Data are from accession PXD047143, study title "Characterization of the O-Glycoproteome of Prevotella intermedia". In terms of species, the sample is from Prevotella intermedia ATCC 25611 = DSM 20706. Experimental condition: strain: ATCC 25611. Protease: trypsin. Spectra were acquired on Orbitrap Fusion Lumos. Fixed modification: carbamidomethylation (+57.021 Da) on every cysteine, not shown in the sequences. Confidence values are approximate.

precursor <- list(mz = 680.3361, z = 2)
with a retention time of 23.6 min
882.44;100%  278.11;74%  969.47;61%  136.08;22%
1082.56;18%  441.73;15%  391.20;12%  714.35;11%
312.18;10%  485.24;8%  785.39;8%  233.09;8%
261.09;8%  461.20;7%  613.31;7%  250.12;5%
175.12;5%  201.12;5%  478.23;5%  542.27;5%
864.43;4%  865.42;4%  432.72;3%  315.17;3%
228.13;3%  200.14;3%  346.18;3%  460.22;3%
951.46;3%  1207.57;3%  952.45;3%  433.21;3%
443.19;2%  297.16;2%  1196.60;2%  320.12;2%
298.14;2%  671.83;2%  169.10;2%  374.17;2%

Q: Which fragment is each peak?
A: y8 at 882.44; b2 at 278.11; y9 at 969.47; imm(Y) at 136.08; y10 at 1082.56; y8^2 at 441.73; b3 at 391.20; y6 at 714.35; y2 at 312.18; y9^2 at 485.24; y7 at 785.39; b2-NH3 at 261.09; b4-NH3 at 461.20; y5 at 613.31; a2 at 250.12; y1 at 175.12; int. IS at 201.12; b4 at 478.23; y4 at 542.27; y8-H2O at 864.43; y8-NH3 at 865.42; y8-H2O^2 at 432.72; int. NIS at 315.17; int. NI at 228.13; int. NI-CO at 200.14; b4-H2O at 460.22; y9-H2O at 951.46; y9-NH3 at 952.45; y8-NH3^2 at 433.21; int. NIS-H2O at 297.16; y11 at 1196.60; precursor-NH3^2 at 671.83; int. PA at 169.10; b3-NH3 at 374.17

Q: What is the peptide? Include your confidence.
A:
#1 YNISPATATEHR: very strong, 99%

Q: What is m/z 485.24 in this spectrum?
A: m/z 485.24 = y9^2; the last 9 residues (SPATATEHR), charge 2+.